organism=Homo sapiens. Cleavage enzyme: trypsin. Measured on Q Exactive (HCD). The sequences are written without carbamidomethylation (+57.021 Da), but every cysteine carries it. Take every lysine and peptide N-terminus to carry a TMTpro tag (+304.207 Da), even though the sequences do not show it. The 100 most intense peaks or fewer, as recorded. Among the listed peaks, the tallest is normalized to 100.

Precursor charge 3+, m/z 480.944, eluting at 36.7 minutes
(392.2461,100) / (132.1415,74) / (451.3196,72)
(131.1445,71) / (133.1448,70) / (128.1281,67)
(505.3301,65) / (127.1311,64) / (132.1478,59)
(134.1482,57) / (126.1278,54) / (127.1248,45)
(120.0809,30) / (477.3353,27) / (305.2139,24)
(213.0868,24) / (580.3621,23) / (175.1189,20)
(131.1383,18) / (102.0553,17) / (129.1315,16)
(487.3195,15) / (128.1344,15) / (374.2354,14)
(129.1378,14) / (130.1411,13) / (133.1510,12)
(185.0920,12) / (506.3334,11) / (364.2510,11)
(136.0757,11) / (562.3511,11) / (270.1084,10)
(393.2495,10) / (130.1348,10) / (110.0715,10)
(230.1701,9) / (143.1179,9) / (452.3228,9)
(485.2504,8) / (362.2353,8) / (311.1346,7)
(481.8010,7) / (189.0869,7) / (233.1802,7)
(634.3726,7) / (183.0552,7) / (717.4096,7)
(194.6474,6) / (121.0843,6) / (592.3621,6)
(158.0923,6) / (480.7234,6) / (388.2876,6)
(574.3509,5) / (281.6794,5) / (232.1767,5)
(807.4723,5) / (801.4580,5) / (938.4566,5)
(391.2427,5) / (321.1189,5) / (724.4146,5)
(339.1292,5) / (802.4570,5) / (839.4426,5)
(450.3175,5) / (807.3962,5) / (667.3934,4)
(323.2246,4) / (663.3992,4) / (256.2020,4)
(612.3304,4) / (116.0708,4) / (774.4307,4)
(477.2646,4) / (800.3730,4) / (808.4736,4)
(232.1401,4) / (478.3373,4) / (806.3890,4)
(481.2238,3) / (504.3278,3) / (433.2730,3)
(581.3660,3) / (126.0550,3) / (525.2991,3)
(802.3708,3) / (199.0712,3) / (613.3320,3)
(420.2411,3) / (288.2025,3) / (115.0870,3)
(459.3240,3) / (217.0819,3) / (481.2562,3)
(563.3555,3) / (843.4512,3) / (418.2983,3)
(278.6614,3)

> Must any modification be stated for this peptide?
Modifications to report: none.

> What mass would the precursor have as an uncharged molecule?
In daltons, 1439.810, from (m/z − 1.00728) × 3.

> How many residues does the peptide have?
Number of residues: 8.

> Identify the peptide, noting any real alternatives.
{"SIPDGSEK": "99%"}

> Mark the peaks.
102.06 imm. E, 126.13 reporter ion, 127.12 reporter ion, 127.13 reporter ion, 128.13 reporter ion, 128.13 reporter ion, 129.13 reporter ion, 129.14 reporter ion, 130.13 reporter ion, 130.14 reporter ion, 131.14 reporter ion, 131.14 reporter ion, 132.14 reporter ion, 132.15 reporter ion, 133.14 reporter ion, 133.15 reporter ion, 134.15 reporter ion, 185.09 PD-CO internal, 189.09 SE-CO internal, 199.07 SE-H2O internal, 213.09 PD internal, 217.08 SE internal, 270.11 PDG internal, 281.68 y2-H2O^2, 305.21 cleaved tag, 364.25 a1, 392.25 b1, 393.25 b1 isotope, 451.32 y1, 452.32 y1 isotope, 477.34 a2, 478.34 a2 isotope, 487.32 b2-H2O, 505.33 b2, 506.33 b2 isotope, 562.35 y2-H2O, 563.36 y2-H2O isotope, 580.36 y2, 581.37 y2 isotope, 667.39 y3, 717.41 b4, 724.41 y4, 774.43 b5, 839.44 y5, 843.45 b6-H2O